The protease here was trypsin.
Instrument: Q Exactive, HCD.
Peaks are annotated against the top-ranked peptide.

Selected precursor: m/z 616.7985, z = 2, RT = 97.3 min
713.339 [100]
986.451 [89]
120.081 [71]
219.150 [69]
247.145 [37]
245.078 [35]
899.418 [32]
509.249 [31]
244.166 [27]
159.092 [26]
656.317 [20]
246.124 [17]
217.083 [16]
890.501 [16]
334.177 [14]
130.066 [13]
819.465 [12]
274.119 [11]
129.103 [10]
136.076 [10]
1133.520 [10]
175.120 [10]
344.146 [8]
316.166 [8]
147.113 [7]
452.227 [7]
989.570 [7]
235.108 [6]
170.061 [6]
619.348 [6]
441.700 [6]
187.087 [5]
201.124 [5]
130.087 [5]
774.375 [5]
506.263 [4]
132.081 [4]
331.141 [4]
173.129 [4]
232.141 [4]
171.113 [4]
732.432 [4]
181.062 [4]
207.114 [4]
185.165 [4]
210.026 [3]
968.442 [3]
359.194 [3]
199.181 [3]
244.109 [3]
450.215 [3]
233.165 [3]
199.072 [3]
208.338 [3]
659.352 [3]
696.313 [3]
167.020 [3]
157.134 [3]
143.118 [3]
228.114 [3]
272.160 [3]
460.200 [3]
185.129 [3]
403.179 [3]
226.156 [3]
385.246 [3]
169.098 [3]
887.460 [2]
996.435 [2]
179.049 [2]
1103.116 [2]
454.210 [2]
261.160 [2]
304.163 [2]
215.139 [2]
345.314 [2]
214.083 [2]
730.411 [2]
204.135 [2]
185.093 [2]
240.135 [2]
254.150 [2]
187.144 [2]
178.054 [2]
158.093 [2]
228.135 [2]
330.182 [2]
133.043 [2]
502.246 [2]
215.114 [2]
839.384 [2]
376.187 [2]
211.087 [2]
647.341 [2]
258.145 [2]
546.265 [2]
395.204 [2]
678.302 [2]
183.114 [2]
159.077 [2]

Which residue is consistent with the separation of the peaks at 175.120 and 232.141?
It works out to 57.021, which fits glycine (G) (residue mass 57.021).

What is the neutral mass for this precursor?
First m/z − 1.00728, then × 2: 1231.582 Da.

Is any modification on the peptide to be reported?
Nope.

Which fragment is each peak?
120.081 is imm F | 136.076 is imm Y | 158.093 is y1-NH3+ | 159.092 is imm W | 175.120 is y1+ | 207.114 is internal FS-CO | 215.114 is y2-NH3+ | 219.150 is a2+ | 232.141 is y2+ | 235.108 is internal FS | 244.109 is internal WG | 246.124 is internal SW-CO | 247.145 is b2+ | 274.119 is internal SW | 316.166 is b3-H2O+ | 331.141 is internal SWG | 334.177 is b3+ | 395.204 is y3+ | 441.700 is y8-NH3++ | 450.215 is y8++ | 452.227 is y4+ | 502.246 is b4-H2O+ | 509.249 is y5+ | 656.317 is y6+ | 696.313 is y7-NH3+ | 713.339 is y7+ | 899.418 is y8+ | 968.442 is y9-H2O+ | 986.451 is y9+ | 1133.520 is y10+

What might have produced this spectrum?
1) VFSWGFGGYGR (very strong)

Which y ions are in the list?
y1, y2, y3, y4, y5, y6, y7, y8, y9 and y10.